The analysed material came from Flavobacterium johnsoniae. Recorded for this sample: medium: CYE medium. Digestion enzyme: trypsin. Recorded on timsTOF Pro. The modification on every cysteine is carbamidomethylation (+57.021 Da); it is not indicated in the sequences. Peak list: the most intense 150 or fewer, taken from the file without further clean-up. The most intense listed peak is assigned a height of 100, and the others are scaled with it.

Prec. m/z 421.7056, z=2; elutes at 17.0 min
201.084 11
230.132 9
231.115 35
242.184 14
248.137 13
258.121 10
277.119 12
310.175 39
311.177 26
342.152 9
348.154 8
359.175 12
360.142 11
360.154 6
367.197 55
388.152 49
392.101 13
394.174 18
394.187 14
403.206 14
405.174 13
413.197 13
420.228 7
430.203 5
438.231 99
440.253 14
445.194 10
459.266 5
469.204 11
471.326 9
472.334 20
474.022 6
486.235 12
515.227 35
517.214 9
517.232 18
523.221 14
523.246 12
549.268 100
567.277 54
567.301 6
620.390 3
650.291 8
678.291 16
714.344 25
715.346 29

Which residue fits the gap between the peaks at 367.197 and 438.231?
Gap 71.034: alanine (A), residue mass 71.037.

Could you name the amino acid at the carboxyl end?
K = lysine.

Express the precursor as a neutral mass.
Mass (neutral) 841.397 Da, computed as (m/z − 1.00728) × 2.

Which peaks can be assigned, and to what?
310.175 is y_2; 367.197 is y_3; 438.231 is y_4; 567.277 is y_5; 714.344 is y_6; 405.174 is b_3; 549.268 is y_5-H2O; 258.121 is b_2-H2O; 388.152 is b_3-NH3; 515.227 is b_5-H2O; 678.291 is b_6-H2O; 248.137 is a_2; 201.084 is int. EA; 277.119 is int. FE; 348.154 is int. FEA

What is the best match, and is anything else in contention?
1. QFEAGYK, probability 99%

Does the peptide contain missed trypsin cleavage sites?
Missed cleavages: none.

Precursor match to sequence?
The calculated m/z comes out at 421.7058, for an error of -0.4 ppm.